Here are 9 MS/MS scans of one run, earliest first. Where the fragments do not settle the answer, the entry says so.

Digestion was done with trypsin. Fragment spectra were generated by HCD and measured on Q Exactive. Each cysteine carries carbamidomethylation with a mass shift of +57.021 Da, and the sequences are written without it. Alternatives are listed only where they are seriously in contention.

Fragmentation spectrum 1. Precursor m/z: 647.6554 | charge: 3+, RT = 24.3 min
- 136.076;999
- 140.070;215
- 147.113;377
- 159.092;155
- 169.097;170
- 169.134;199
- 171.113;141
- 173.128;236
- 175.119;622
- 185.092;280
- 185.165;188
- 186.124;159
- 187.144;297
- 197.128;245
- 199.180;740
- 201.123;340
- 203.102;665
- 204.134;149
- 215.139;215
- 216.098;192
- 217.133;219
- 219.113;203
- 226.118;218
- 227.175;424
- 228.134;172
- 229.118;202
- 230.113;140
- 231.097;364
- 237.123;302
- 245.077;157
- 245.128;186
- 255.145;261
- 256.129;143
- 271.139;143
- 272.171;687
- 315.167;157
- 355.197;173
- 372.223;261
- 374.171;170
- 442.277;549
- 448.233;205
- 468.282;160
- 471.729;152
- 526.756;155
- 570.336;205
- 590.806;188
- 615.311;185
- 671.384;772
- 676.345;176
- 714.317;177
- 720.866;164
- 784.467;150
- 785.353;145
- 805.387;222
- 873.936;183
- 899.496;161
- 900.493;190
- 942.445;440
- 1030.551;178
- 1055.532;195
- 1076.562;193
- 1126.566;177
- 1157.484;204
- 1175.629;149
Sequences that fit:
#1 TFHN[Deamidated]GGVAGAEDITQGLPR [0.90]
Cleavages seen: 9 of 18
Annotated peaks:
- 136.076;999 <?>
- 140.070;215 <?>
- 147.113;377 <?>
- 159.092;155 <?>
- 169.097;170 <?>
- 169.134;199 <?>
- 171.113;141 <?>
- 173.128;236 <?>
- 175.119;622 <y1>
- 185.092;280 <?>
- 185.165;188 <?>
- 186.124;159 <?>
- 187.144;297 <?>
- 197.128;245 <?>
- 199.180;740 <?>
- 201.123;340 <?>
- 203.102;665 <?>
- 204.134;149 <?>
- 215.139;215 <?>
- 216.098;192 <?>
- 217.133;219 <?>
- 219.113;203 <?>
- 226.118;218 <?>
- 227.175;424 <?>
- 228.134;172 <internal GVA>
- 229.118;202 <?>
- 230.113;140 <?>
- 231.097;364 <?>
- 237.123;302 <?>
- 245.077;157 <?>
- 245.128;186 <?>
- 255.145;261 <y2-NH3>
- 256.129;143 <?>
- 271.139;143 <?>
- 272.171;687 <y2>
- 315.167;157 <?>
- 355.197;173 <?>
- 372.223;261 <?>
- 374.171;170 <?>
- 442.277;549 <y4>
- 448.233;205 <?>
- 468.282;160 <?>
- 471.729;152 <?>
- 526.756;155 <?>
- 570.336;205 <y5>
- 590.806;188 <?>
- 615.311;185 <?>
- 671.384;772 <y6>
- 676.345;176 <?>
- 714.317;177 <b7>
- 720.866;164 <?>
- 784.467;150 <y7>
- 785.353;145 <b8>
- 805.387;222 <?>
- 873.936;183 <?>
- 899.496;161 <y8>
- 900.493;190 <?>
- 942.445;440 <?>
- 1030.551;178 <?>
- 1055.532;195 <?>
- 1076.562;193 <?>
- 1126.566;177 <?>
- 1157.484;204 <b12>
- 1175.629;149 <?>

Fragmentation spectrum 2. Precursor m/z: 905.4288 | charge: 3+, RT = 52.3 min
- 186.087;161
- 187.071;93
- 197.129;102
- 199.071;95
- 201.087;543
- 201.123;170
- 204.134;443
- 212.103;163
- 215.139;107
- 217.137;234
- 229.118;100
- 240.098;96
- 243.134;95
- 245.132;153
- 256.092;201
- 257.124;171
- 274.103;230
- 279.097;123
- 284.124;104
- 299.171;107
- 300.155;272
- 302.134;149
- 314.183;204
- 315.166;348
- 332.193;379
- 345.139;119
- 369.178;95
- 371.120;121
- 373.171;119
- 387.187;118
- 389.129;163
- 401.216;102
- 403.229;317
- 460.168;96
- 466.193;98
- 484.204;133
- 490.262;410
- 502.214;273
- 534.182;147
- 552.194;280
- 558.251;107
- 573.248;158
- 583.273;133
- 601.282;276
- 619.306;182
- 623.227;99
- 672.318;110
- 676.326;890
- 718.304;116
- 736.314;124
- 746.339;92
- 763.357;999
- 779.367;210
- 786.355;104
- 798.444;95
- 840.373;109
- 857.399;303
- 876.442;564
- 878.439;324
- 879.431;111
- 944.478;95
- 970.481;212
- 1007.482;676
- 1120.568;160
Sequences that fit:
#1 AEVSDVANAIYDGTDAIMLSGESAQGK picked at isotope +2 [0.99]
Cleavages seen: 19 of 26
Annotated peaks:
- 186.087;161 <internal AN>
- 187.071;93 <internal DA>
- 197.129;102 <?>
- 199.071;95 <?>
- 201.087;543 <b2>
- 201.123;170 <internal LS>
- 204.134;443 <y2>
- 212.103;163 <?>
- 215.139;107 <?>
- 217.137;234 <internal IM-CO>
- 229.118;100 <internal EV>
- 240.098;96 <?>
- 243.134;95 <?>
- 245.132;153 <internal IM>
- 256.092;201 <internal DGT-H2O>
- 257.124;171 <internal ANA>
- 274.103;230 <internal DGT>
- 279.097;123 <internal YD>
- 284.124;104 <internal VSD-H2O>
- 299.171;107 <internal NAI>
- 300.155;272 <b3>
- 302.134;149 <internal VSD>
- 314.183;204 <y3-H2O>
- 315.166;348 <y3-NH3>
- 332.193;379 <y3>
- 345.139;119 <internal GTDA>
- 369.178;95 <b4-H2O>
- 371.120;121 <?>
- 373.171;119 <internal SDVA>
- 387.187;118 <b4>
- 389.129;163 <internal DGTD>
- 401.216;102 <?>
- 403.229;317 <y4>
- 460.168;96 <?>
- 466.193;98 <?>
- 484.204;133 <b5-H2O>
- 490.262;410 <y5>
- 502.214;273 <b5>
- 534.182;147 <?>
- 552.194;280 <?>
- 558.251;107 <?>
- 573.248;158 <?>
- 583.273;133 <b6-H2O>
- 601.282;276 <b6>
- 619.306;182 <y6>
- 623.227;99 <?>
- 672.318;110 <b7>
- 676.326;890 <y7>
- 718.304;116 <?>
- 736.314;124 <?>
- 746.339;92 <?>
- 763.357;999 <y8>
- 779.367;210 <?>
- 786.355;104 <b8>
- 798.444;95 <?>
- 840.373;109 <b9-NH3>
- 857.399;303 <b9>
- 876.442;564 <y9>
- 878.439;324 <?>
- 879.431;111 <?>
- 944.478;95 <?>
- 970.481;212 <b10>
- 1007.482;676 <y10>
- 1120.568;160 <y11>

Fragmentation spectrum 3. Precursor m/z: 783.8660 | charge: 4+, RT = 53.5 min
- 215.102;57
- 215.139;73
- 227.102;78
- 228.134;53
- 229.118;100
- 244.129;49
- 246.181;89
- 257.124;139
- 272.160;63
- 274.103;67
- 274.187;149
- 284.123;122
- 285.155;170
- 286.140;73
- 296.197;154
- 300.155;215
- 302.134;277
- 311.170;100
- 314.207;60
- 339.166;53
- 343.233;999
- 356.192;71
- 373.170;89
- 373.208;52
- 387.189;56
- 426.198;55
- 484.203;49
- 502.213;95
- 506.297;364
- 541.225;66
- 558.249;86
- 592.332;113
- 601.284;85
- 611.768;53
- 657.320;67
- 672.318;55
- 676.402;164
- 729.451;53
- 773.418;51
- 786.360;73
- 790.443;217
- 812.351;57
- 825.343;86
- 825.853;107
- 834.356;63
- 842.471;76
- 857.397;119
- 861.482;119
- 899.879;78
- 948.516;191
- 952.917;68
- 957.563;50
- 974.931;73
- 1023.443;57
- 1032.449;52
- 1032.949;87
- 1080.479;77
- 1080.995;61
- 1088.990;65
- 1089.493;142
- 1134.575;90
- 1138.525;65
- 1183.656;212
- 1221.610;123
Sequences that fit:
#1 AEVSDVANAVLDGTDATMLSGESANGLYPVK, carrying a calcium ion in place of two protons (+37.947 Da) at an undetermined site [0.90]
Annotated peaks:
- 215.102;57 <internal DV>
- 215.139;73 <?>
- 227.102;78 <?>
- 228.134;53 <?>
- 229.118;100 <internal EV>
- 244.129;49 <?>
- 246.181;89 <y2>
- 257.124;139 <internal ANA>
- 272.160;63 <a3>
- 274.103;67 <internal DGT>
- 274.187;149 <?>
- 284.123;122 <internal VSD-H2O>
- 285.155;170 <internal VAN>
- 286.140;73 <internal DVA>
- 296.197;154 <?>
- 300.155;215 <b3>
- 302.134;277 <internal VSD>
- 311.170;100 <?>
- 314.207;60 <?>
- 339.166;53 <?>
- 343.233;999 <y3>
- 356.192;71 <internal VANA>
- 373.170;89 <internal SDVA>
- 373.208;52 <?>
- 387.189;56 <b4>
- 426.198;55 <?>
- 484.203;49 <b5-H2O>
- 502.213;95 <b5>
- 506.297;364 <y4>
- 541.225;66 <?>
- 558.249;86 <?>
- 592.332;113 <?>
- 601.284;85 <b6>
- 611.768;53 <?>
- 657.320;67 <?>
- 672.318;55 <b7>
- 676.402;164 <y6>
- 729.451;53 <?>
- 773.418;51 <y7-NH3>
- 786.360;73 <b8>
- 790.443;217 <y7>
- 812.351;57 <?>
- 825.343;86 <?>
- 825.853;107 <?>
- 834.356;63 <?>
- 842.471;76 <?>
- 857.397;119 <b9>
- 861.482;119 <y8>
- 899.879;78 <?>
- 948.516;191 <y9>
- 952.917;68 <?>
- 957.563;50 <?>
- 974.931;73 <y19^2+>
- 1023.443;57 <y20-H2O^2+>
- 1032.449;52 <y20^2+>
- 1032.949;87 <y20^2+ 13C>
- 1080.479;77 <y21-NH3^2+>
- 1080.995;61 <?>
- 1088.990;65 <y21^2+>
- 1089.493;142 <y21^2+ 13C>
- 1134.575;90 <y11>
- 1138.525;65 <y22^2+>
- 1183.656;212 <?>
- 1221.610;123 <y12>

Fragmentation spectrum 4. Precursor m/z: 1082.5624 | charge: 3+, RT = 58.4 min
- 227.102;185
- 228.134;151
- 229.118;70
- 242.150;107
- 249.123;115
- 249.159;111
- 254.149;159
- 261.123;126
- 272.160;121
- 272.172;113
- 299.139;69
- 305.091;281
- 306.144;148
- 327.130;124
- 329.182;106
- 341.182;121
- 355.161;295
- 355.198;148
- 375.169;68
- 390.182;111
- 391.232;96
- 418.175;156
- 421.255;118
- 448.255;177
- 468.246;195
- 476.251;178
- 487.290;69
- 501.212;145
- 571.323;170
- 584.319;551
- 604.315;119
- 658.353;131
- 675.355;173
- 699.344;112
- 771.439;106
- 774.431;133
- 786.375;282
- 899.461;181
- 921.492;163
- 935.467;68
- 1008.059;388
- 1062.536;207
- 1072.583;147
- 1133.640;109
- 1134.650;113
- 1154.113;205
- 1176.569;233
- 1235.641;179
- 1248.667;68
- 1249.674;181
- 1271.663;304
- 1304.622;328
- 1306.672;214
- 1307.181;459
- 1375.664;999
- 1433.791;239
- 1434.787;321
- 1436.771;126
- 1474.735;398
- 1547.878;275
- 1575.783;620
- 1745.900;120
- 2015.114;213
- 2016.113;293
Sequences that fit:
#1 TICSGIAAYYEPEQ[Deamidated]LIGKDVLFVANFAPR picked at isotope +2 [0.90]
Cleavages seen: 14 of 28
Annotated peaks:
- 227.102;185 <?>
- 228.134;151 <?>
- 229.118;70 <?>
- 242.150;107 <internal GIA>
- 249.123;115 <?>
- 249.159;111 <?>
- 254.149;159 <?>
- 261.123;126 <?>
- 272.160;121 <?>
- 272.172;113 <y2>
- 299.139;69 <?>
- 305.091;281 <internal CSG>
- 306.144;148 <internal AAY>
- 327.130;124 <?>
- 329.182;106 <internal SGIA>
- 341.182;121 <?>
- 355.161;295 <?>
- 355.198;148 <?>
- 375.169;68 <b3>
- 390.182;111 <?>
- 391.232;96 <?>
- 418.175;156 <internal ICSG>
- 421.255;118 <?>
- 448.255;177 <?>
- 468.246;195 <?>
- 476.251;178 <?>
- 487.290;69 <?>
- 501.212;145 <b5-H2O>
- 571.323;170 <?>
- 584.319;551 <?>
- 604.315;119 <y5>
- 658.353;131 <?>
- 675.355;173 <y6>
- 699.344;112 <?>
- 771.439;106 <?>
- 774.431;133 <y7>
- 786.375;282 <?>
- 899.461;181 <?>
- 921.492;163 <y8>
- 935.467;68 <?>
- 1008.059;388 <y18^2+>
- 1062.536;207 <?>
- 1072.583;147 <y19^2+>
- 1133.640;109 <y10>
- 1134.650;113 <y10 13C>
- 1154.113;205 <y20^2+>
- 1176.569;233 <?>
- 1235.641;179 <y21^2+>
- 1248.667;68 <y11>
- 1249.674;181 <y11 13C>
- 1271.663;304 <?>
- 1304.622;328 <?>
- 1306.672;214 <y23^2+>
- 1307.181;459 <y23^2+ 13C>
- 1375.664;999 <?>
- 1433.791;239 <y13>
- 1434.787;321 <y13 13C>
- 1436.771;126 <?>
- 1474.735;398 <?>
- 1547.878;275 <?>
- 1575.783;620 <?>
- 1745.900;120 <?>
- 2015.114;213 <y18>
- 2016.113;293 <y18 13C>

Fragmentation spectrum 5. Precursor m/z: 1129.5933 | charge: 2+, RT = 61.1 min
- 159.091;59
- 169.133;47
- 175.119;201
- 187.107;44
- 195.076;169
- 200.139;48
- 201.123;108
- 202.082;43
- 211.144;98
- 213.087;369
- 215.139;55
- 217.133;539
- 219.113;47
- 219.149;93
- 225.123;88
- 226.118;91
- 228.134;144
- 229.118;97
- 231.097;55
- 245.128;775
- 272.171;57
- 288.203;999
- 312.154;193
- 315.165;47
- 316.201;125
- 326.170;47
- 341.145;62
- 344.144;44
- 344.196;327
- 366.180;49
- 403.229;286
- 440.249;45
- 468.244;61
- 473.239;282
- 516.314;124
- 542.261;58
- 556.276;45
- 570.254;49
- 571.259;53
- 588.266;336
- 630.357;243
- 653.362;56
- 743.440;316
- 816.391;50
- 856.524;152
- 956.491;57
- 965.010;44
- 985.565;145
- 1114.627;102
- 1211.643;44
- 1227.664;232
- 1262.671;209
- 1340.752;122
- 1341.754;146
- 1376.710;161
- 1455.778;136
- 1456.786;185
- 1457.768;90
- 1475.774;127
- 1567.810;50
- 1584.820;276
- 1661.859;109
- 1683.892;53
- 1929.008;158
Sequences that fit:
#1 ETVPFVEDLNQEILNIDLR picked at isotope +1 [0.99]
Cleavages seen: 14 of 18
Annotated peaks:
- 159.091;59 <?>
- 169.133;47 <?>
- 175.119;201 <y1>
- 187.107;44 <?>
- 195.076;169 <?>
- 200.139;48 <internal LN-CO>
- 201.123;108 <internal TV>
- 202.082;43 <?>
- 211.144;98 <?>
- 213.087;369 <b2-H2O>
- 215.139;55 <?>
- 217.133;539 <internal PF-CO>
- 219.113;47 <?>
- 219.149;93 <?>
- 225.123;88 <?>
- 226.118;91 <?>
- 228.134;144 <internal LN>
- 229.118;97 <internal VE>
- 231.097;55 <b2>
- 245.128;775 <internal PF>
- 272.171;57 <?>
- 288.203;999 <y2>
- 312.154;193 <b3-H2O>
- 315.165;47 <?>
- 316.201;125 <?>
- 326.170;47 <?>
- 341.145;62 <?>
- 344.144;44 <internal VED>
- 344.196;327 <internal VPF>
- 366.180;49 <?>
- 403.229;286 <y3>
- 440.249;45 <?>
- 468.244;61 <?>
- 473.239;282 <internal PFVE>
- 516.314;124 <y4>
- 542.261;58 <?>
- 556.276;45 <b5-H2O>
- 570.254;49 <?>
- 571.259;53 <?>
- 588.266;336 <internal PFVED>
- 630.357;243 <y5>
- 653.362;56 <?>
- 743.440;316 <y6>
- 816.391;50 <?>
- 856.524;152 <y7>
- 956.491;57 <?>
- 965.010;44 <?>
- 985.565;145 <y8>
- 1114.627;102 <?>
- 1211.643;44 <?>
- 1227.664;232 <y10>
- 1262.671;209 <?>
- 1340.752;122 <y11>
- 1341.754;146 <y11 13C>
- 1376.710;161 <?>
- 1455.778;136 <y12>
- 1456.786;185 <y12 13C>
- 1457.768;90 <?>
- 1475.774;127 <?>
- 1567.810;50 <?>
- 1584.820;276 <y13>
- 1661.859;109 <?>
- 1683.892;53 <y14>
- 1929.008;158 <?>

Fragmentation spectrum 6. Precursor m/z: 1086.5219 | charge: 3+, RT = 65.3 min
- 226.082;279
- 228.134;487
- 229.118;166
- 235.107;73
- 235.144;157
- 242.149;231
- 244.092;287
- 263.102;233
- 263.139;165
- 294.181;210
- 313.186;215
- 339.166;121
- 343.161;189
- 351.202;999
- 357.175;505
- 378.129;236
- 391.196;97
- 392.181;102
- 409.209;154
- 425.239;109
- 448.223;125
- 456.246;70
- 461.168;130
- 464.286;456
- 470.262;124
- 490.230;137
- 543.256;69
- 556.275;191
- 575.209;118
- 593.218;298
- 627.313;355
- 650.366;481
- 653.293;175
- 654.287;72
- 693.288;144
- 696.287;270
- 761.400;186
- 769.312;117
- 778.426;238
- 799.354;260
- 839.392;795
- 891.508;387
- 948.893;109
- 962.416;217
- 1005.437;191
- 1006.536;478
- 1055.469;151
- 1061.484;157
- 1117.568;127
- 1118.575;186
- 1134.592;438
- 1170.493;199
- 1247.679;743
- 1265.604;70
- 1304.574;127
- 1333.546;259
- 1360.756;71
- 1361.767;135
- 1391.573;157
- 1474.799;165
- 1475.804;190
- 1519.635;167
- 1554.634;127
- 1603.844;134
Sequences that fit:
#1 FDDTNPSKENNEYVENILQDIQWLGFK picked at isotope +1 [0.99]
Cleavages seen: 17 of 26
Annotated peaks:
- 226.082;279 <internal EN-H2O>
- 228.134;487 <internal NI>
- 229.118;166 <internal VE>
- 235.107;73 <a2>
- 235.144;157 <internal YV-CO>
- 242.149;231 <internal LQ>
- 244.092;287 <internal EN>
- 263.102;233 <b2>
- 263.139;165 <internal YV>
- 294.181;210 <y2>
- 313.186;215 <internal PSK>
- 339.166;121 <internal ENI-H2O>
- 343.161;189 <internal VEN>
- 351.202;999 <y3>
- 357.175;505 <internal ENI>
- 378.129;236 <b3>
- 391.196;97 <?>
- 392.181;102 <internal EYV>
- 409.209;154 <?>
- 425.239;109 <?>
- 448.223;125 <?>
- 456.246;70 <internal VENI>
- 461.168;130 <b4-H2O>
- 464.286;456 <y4>
- 470.262;124 <internal ENIL>
- 490.230;137 <?>
- 543.256;69 <internal DIQW>
- 556.275;191 <internal PSKEN>
- 575.209;118 <b5-H2O>
- 593.218;298 <b5>
- 627.313;355 <?>
- 650.366;481 <y5>
- 653.293;175 <?>
- 654.287;72 <?>
- 693.288;144 <?>
- 696.287;270 <b12^2+>
- 761.400;186 <y6-NH3>
- 769.312;117 <b13-NH3^2+>
- 778.426;238 <y6>
- 799.354;260 <?>
- 839.392;795 <?>
- 891.508;387 <y7>
- 948.893;109 <b16^2+>
- 962.416;217 <?>
- 1005.437;191 <b17^2+>
- 1006.536;478 <y8>
- 1055.469;151 <?>
- 1061.484;157 <?>
- 1117.568;127 <y9-NH3>
- 1118.575;186 <y9-NH3 13C>
- 1134.592;438 <y9>
- 1170.493;199 <?>
- 1247.679;743 <y10>
- 1265.604;70 <?>
- 1304.574;127 <?>
- 1333.546;259 <?>
- 1360.756;71 <y11>
- 1361.767;135 <y11 13C>
- 1391.573;157 <b12>
- 1474.799;165 <y12>
- 1475.804;190 <y12 13C>
- 1519.635;167 <?>
- 1554.634;127 <b13>
- 1603.844;134 <y13>

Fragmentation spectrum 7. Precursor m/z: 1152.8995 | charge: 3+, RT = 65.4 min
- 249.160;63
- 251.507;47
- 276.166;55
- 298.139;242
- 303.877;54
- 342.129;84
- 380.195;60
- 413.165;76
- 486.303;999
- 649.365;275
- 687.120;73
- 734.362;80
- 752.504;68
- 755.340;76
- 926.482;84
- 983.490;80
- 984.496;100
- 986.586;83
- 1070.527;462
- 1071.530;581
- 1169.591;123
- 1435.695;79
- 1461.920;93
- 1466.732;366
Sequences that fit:
#1 IYSSIDNLFTITSFDGVDPEAVSGNYYPLTR picked at isotope +2 [0.85]
Cleavages seen: 8 of 30
Annotated peaks:
- 249.160;63 <a2>
- 251.507;47 <?>
- 276.166;55 <y2>
- 298.139;242 <internal PEA>
- 303.877;54 <?>
- 342.129;84 <internal DPE>
- 380.195;60 <?>
- 413.165;76 <internal DPEA>
- 486.303;999 <y4>
- 649.365;275 <y5>
- 687.120;73 <?>
- 734.362;80 <?>
- 752.504;68 <?>
- 755.340;76 <?>
- 926.482;84 <y7>
- 983.490;80 <y8>
- 984.496;100 <y8 13C>
- 986.586;83 <?>
- 1070.527;462 <y9>
- 1071.530;581 <y9 13C>
- 1169.591;123 <y10>
- 1435.695;79 <?>
- 1461.920;93 <?>
- 1466.732;366 <y13>

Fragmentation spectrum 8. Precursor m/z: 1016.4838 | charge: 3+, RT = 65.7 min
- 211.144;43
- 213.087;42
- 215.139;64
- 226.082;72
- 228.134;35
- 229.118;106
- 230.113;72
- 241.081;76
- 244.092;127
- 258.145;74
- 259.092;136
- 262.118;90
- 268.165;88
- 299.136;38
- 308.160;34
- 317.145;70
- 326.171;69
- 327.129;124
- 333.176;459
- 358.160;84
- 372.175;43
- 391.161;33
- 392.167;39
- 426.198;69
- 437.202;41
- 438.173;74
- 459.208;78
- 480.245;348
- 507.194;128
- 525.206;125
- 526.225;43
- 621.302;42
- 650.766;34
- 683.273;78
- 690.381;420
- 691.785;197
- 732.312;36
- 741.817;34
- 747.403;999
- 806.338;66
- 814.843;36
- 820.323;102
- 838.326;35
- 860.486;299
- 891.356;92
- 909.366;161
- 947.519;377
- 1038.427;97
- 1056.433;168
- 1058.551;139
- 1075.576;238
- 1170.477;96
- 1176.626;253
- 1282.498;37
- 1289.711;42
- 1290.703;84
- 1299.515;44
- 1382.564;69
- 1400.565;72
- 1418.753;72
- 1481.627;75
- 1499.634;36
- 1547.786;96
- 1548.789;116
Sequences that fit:
#1 ENGHSPSEAFNETVEELTQSLGPLFGEK picked at isotope +1 [0.99]
Cleavages seen: 20 of 27
Annotated peaks:
- 211.144;43 <internal PL>
- 213.087;42 <?>
- 215.139;64 <internal LT>
- 226.082;72 <b2-H2O>
- 228.134;35 <?>
- 229.118;106 <internal VE>
- 230.113;72 <internal TQ>
- 241.081;76 <internal EE-H2O>
- 244.092;127 <b2>
- 258.145;74 <y2-H2O>
- 259.092;136 <internal EE>
- 262.118;90 <internal FN>
- 268.165;88 <internal LGP>
- 299.136;38 <internal TQS-H2O>
- 308.160;34 <?>
- 317.145;70 <internal TQS>
- 326.171;69 <?>
- 327.129;124 <?>
- 333.176;459 <y3>
- 358.160;84 <internal VEE>
- 372.175;43 <internal EEL>
- 391.161;33 <internal FNE>
- 392.167;39 <?>
- 426.198;69 <?>
- 437.202;41 <?>
- 438.173;74 <b4>
- 459.208;78 <internal ETVE>
- 480.245;348 <y4>
- 507.194;128 <b5-H2O>
- 525.206;125 <b5>
- 526.225;43 <?>
- 621.302;42 <?>
- 650.766;34 <?>
- 683.273;78 <?>
- 690.381;420 <y6>
- 691.785;197 <b13-H2O^2+>
- 732.312;36 <?>
- 741.817;34 <b14-NH3^2+>
- 747.403;999 <y7>
- 806.338;66 <b15-NH3^2+>
- 814.843;36 <b15^2+>
- 820.323;102 <b8-H2O>
- 838.326;35 <b8>
- 860.486;299 <y8>
- 891.356;92 <b9-H2O>
- 909.366;161 <b9>
- 947.519;377 <y9>
- 1038.427;97 <b10-H2O>
- 1056.433;168 <b10>
- 1058.551;139 <y10-NH3>
- 1075.576;238 <y10>
- 1170.477;96 <b11>
- 1176.626;253 <y11>
- 1282.498;37 <b12-NH3>
- 1289.711;42 <y12>
- 1290.703;84 <y12 13C>
- 1299.515;44 <b12>
- 1382.564;69 <b13-H2O>
- 1400.565;72 <b13>
- 1418.753;72 <y13>
- 1481.627;75 <b14-H2O>
- 1499.634;36 <b14>
- 1547.786;96 <y14>
- 1548.789;116 <y14 13C>

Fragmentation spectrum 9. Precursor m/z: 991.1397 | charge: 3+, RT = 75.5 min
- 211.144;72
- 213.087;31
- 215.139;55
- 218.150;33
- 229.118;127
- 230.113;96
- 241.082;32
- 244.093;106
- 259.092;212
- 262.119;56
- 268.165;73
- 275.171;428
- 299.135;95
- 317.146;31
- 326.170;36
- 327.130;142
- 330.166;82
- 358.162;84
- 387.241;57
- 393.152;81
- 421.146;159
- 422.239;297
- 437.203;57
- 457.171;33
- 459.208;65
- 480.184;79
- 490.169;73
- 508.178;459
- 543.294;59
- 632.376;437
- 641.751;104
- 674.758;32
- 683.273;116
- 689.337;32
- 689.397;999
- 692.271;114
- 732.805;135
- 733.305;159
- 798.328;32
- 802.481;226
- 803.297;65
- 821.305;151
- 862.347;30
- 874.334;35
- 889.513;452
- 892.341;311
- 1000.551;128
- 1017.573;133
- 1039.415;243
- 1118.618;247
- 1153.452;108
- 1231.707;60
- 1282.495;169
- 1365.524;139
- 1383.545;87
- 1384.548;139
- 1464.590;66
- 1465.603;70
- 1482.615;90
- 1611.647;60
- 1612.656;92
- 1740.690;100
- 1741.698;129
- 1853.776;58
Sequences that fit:
#1 EN[Ammonia-loss]GHSPSEAFNETVEELTQSLGPLFGAK [0.55]
Annotated peaks:
- 211.144;72 <internal PL>
- 213.087;31 <?>
- 215.139;55 <internal LT>
- 218.150;33 <y2>
- 229.118;127 <internal VE>
- 230.113;96 <internal TQ>
- 241.082;32 <internal EE-H2O>
- 244.093;106 <internal NE>
- 259.092;212 <internal EE>
- 262.119;56 <internal FN>
- 268.165;73 <y5^2+>
- 275.171;428 <y3>
- 299.135;95 <internal TQS-H2O>
- 317.146;31 <internal TQS>
- 326.170;36 <?>
- 327.130;142 <?>
- 330.166;82 <internal ETV>
- 358.162;84 <internal VEE>
- 387.241;57 <?>
- 393.152;81 <a4>
- 421.146;159 <b4>
- 422.239;297 <y4>
- 437.203;57 <?>
- 457.171;33 <?>
- 459.208;65 <internal ETVE>
- 480.184;79 <a5>
- 490.169;73 <b5-H2O>
- 508.178;459 <b5>
- 543.294;59 <?>
- 632.376;437 <y6>
- 641.751;104 <b12^2+>
- 674.758;32 <?>
- 683.273;116 <b13-H2O^2+>
- 689.337;32 <?>
- 689.397;999 <y7>
- 692.271;114 <?>
- 732.805;135 <b14-H2O^2+>
- 733.305;159 <b14-H2O^2+ 13C>
- 798.328;32 <?>
- 802.481;226 <y8>
- 803.297;65 <b8-H2O>
- 821.305;151 <b8>
- 862.347;30 <?>
- 874.334;35 <b9-H2O>
- 889.513;452 <y9>
- 892.341;311 <b9>
- 1000.551;128 <y10-NH3>
- 1017.573;133 <y10>
- 1039.415;243 <b10>
- 1118.618;247 <y11>
- 1153.452;108 <b11>
- 1231.707;60 <y12>
- 1282.495;169 <b12>
- 1365.524;139 <b13-H2O>
- 1383.545;87 <b13>
- 1384.548;139 <b13 13C>
- 1464.590;66 <b14-H2O>
- 1465.603;70 <b14-H2O 13C>
- 1482.615;90 <b14>
- 1611.647;60 <b15>
- 1612.656;92 <b15 13C>
- 1740.690;100 <b16>
- 1741.698;129 <b16 13C>
- 1853.776;58 <b17>